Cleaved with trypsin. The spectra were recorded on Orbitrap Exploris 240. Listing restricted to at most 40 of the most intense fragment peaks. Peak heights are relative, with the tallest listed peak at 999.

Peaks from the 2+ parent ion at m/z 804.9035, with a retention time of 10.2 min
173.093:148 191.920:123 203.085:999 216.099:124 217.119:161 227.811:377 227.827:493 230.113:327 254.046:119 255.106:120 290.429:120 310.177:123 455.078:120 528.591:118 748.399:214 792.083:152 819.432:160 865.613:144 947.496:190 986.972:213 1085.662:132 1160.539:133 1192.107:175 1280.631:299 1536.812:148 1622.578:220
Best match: TAGVFDAQATITSGNR
Estimated confidence: 90%
PTMs: none | Elemental formula: C67H109N21O25
Peak identities: 748.399 y7, 819.432 y8, 947.496 y9, 1280.631 y12, 173.093 b2, 230.113 b3